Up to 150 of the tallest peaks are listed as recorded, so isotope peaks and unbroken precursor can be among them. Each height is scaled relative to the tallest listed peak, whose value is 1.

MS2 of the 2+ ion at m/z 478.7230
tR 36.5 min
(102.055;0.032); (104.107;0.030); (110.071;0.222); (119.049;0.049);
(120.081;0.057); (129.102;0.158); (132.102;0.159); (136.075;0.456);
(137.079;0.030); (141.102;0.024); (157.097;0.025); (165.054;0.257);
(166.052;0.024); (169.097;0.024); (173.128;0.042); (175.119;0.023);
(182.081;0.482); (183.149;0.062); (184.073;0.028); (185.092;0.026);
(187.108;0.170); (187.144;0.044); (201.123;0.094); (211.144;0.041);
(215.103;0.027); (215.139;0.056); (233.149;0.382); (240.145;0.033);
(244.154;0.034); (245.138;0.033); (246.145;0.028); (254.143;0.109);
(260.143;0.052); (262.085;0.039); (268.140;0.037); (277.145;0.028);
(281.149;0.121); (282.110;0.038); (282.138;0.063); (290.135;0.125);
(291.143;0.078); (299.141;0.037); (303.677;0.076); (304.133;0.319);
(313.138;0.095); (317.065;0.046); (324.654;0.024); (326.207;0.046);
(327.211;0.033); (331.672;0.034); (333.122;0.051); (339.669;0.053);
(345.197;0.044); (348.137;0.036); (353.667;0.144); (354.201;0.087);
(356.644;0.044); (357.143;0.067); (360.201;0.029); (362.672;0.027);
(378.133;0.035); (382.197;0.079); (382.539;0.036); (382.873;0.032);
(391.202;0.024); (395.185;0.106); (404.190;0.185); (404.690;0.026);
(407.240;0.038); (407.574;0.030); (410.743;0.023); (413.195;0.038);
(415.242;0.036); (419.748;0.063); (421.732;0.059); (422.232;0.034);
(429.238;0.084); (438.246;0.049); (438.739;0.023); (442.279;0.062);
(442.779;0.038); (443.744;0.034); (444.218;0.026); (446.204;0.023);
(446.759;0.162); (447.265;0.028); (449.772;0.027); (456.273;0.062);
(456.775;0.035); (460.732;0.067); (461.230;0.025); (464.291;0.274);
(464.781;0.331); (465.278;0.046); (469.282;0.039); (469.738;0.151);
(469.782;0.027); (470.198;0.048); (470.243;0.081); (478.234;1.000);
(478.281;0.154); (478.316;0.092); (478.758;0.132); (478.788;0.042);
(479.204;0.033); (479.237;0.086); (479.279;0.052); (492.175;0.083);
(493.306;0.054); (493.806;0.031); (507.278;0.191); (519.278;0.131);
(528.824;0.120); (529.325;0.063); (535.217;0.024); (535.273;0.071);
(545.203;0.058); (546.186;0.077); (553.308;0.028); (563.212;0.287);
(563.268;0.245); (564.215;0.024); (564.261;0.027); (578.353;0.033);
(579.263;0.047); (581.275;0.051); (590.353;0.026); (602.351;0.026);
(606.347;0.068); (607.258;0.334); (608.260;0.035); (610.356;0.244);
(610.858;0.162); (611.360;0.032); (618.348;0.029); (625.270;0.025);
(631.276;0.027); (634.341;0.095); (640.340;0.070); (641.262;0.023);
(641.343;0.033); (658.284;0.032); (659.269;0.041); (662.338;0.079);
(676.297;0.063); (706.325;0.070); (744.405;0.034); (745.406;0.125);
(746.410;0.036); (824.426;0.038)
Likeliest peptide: TEM[+15.9949]NAIVY
Confidence: 0.99
PTMs: oxidation on M3
Formula: C41H65N9O15S
Mass error: -0.7 ppm
Backbone bonds with an ion: 5 of 7
Protein's organism: Homo sapiens
Stretches of unproven order: T1-M3
Fragment matches: 102.06 = Imm-E, 136.08 = Imm-Y, 137.08 = Imm-Y M+1, 182.08 = y1, 281.15 = y2, 378.13 = b3, 492.18 = b4, 535.22 = a5, 545.20 = b5-H2O, 546.19 = b5-NH3, 563.21 = b5, 564.22 = b5 M+1, 658.28 = b6-H2O, 659.27 = b6-NH3, 676.30 = b6

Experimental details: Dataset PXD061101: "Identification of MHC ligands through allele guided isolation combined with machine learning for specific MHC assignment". Biological source: Homo sapiens. Sample conditions: strain: LP-1; material: cell line MHC class I immunopeptides; extract: sequential acetonitrile elution (mix). Peptides analyzed as is, no protease digest. The mass spectrometer used was Q Exactive, with HCD as the fragmentation method.